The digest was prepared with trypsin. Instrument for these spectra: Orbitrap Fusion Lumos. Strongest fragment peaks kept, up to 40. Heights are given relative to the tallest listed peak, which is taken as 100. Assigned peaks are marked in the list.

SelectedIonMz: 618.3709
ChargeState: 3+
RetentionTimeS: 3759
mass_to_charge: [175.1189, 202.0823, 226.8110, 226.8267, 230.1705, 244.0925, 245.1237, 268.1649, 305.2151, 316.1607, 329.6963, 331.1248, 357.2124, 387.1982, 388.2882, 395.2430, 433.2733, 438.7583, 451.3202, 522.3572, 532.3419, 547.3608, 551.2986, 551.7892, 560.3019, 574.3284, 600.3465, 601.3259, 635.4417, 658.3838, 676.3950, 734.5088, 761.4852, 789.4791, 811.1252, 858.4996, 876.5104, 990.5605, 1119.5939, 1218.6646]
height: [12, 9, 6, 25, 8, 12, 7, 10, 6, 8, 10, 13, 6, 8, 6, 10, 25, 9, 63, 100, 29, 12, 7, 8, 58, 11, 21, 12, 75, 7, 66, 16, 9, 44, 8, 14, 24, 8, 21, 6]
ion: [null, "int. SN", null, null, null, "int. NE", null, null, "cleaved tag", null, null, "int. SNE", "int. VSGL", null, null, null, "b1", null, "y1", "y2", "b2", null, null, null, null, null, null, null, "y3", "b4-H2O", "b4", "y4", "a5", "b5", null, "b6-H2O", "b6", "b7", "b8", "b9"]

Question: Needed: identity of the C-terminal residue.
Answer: Lysine, symbol K.

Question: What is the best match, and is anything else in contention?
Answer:
- [TMTpro]-QVSGLSNEVIAK[TMTpro], near certain, 99%

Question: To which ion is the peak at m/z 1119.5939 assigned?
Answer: You are looking at b8 at m/z 1119.5939, which corresponds to the first 8 residues (QVSGLSNE), charge 1+.